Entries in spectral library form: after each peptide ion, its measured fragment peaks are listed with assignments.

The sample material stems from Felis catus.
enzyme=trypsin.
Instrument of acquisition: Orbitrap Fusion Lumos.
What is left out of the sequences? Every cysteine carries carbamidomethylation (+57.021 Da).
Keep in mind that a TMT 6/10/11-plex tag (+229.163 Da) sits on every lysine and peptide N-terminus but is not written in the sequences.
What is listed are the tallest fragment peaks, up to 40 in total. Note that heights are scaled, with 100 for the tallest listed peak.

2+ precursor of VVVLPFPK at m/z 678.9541
```
110.071; I=7
120.081; I=26 Imm-F
136.075; I=5
175.119; I=4
215.139; I=6
230.170; I=55 tag ion
235.108; I=4
301.244; I=17 a1+
317.203; I=5
329.239; I=43 b1+
376.276; I=21 y1+
400.313; I=7 a2+
428.307; I=36 b2+
464.824; I=7
471.314; I=6
473.329; I=100 y2+
499.381; I=8 a3+
512.855; I=5
513.352; I=11
527.376; I=67 b3+
530.278; I=9
578.871; I=5
612.465; I=5 a4+
613.317; I=5
614.390; I=7
620.399; I=7 y3+
640.460; I=52 b4+
663.924; I=6
717.450; I=76 y4+
761.390; I=6
772.368; I=6
787.482; I=4
792.910; I=5
830.534; I=21 y5+
870.470; I=5
884.579; I=13 b6+
929.603; I=8 y6+
1147.564; I=4
1199.774; I=12
1202.805; I=4
```
Assignment confidence: near certain, 99%

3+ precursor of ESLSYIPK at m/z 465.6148
```
102.055; I=11 Imm-E
110.071; I=20
120.081; I=16
136.075; I=100 Imm-Y
178.240; I=15
199.180; I=14
230.170; I=84 tag ion
237.167; I=32 y2++
315.259; I=14
343.254; I=28
359.213; I=14 b1+
376.275; I=98 y1+
433.297; I=67
446.245; I=11 b2+
473.292; I=16
473.328; I=98 y2+
477.322; I=14
490.318; I=69
505.320; I=13
506.318; I=39
520.329; I=81
543.333; I=43
559.329; I=18 b3+
604.367; I=23
612.356; I=18
628.348; I=32 b4-H2O+
630.365; I=62
633.418; I=14
635.360; I=57
646.360; I=54 b4+
652.388; I=20
653.382; I=35
671.429; I=11
704.409; I=27
715.453; I=18
735.423; I=14
763.419; I=60
781.429; I=17 a5+
791.410; I=12 b5-H2O+
809.423; I=30 b5+
```
Assignment confidence: near certain, 99%

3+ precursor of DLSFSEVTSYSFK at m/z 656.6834
```
102.055; I=9 Imm-E
120.081; I=20 Imm-F
133.043; I=7
136.075; I=23 Imm-Y
199.071; I=7 int SE-H2O
217.082; I=7 int SE
223.107; I=8
230.170; I=18 tag ion
284.124; I=24
293.652; I=16
307.650; I=10
350.194; I=9
376.276; I=38 y1+
381.205; I=12
445.727; I=6
454.261; I=15
458.282; I=7 b2+
523.344; I=42 y2+
545.313; I=21 b3+
610.376; I=66 y3+
614.293; I=7
687.329; I=6
692.382; I=24 b4+
721.848; I=15
761.404; I=19 b5-H2O+
772.372; I=30
773.441; I=24 y4+
779.414; I=23 b5+
786.370; I=47
804.448; I=7
828.915; I=13
842.911; I=13
860.472; I=25 y5+
880.463; I=11 a6+
890.446; I=15 b6-H2O+
908.455; I=100 b6+
961.518; I=18 y6+
1007.525; I=19 b7+
1177.594; I=12 b9-H2O+
1241.566; I=10
```
Assignment confidence: near certain, 99%